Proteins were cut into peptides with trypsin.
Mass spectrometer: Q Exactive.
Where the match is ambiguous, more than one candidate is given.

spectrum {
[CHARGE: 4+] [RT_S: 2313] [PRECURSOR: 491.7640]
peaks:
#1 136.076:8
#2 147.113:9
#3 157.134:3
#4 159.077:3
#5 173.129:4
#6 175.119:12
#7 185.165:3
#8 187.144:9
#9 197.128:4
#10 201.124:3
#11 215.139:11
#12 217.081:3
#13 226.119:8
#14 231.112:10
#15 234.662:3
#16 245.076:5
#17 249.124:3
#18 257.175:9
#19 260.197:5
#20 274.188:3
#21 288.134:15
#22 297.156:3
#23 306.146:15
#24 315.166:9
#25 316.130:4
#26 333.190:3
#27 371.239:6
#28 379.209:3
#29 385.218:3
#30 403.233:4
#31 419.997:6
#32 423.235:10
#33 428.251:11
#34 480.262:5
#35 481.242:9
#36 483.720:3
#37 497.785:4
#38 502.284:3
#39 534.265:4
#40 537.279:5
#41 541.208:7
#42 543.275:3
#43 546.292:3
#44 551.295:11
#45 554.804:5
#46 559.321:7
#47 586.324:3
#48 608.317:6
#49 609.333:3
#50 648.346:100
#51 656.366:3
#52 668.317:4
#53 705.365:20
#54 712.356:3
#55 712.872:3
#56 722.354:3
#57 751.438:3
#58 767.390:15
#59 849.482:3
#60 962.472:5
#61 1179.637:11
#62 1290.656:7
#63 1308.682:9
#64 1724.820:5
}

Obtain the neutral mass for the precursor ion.
Take the m/z, subtract 1.00728, multiply what remains by 4, and you get 1963.027 Da.

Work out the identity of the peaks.
* 767.39 = b7-H2O
* 428.25 = b4
* 1179.64 = y10
* 1308.68 = y11
* 147.11 = y1
* 315.17 = b3
* 260.20 = y2
* 554.80 = y9(2+)
* 497.79 = y8(2+)
* 546.29 = y9-NH3(2+)
* 712.36 = y12(2+)
* 751.44 = y6
* 656.37 = b6
* 297.16 = b3-H2O

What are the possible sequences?
GKELLDEANDKSKEFLK
P(correct): 0.99
Other contenders: n/a

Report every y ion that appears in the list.
y1, y2, y6, y8, y9, y10, y11 and y12.

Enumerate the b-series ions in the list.
b3, b4 and b6.

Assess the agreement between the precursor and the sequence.
The m/z calculates to 491.7638, so the error is +0.3 ppm.

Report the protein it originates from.
Mitochondrial outer membrane protein OM14 C-terminal domain-containing protein (CAALFM_C101490WA, Q5A8Z9), residues 59 to 75.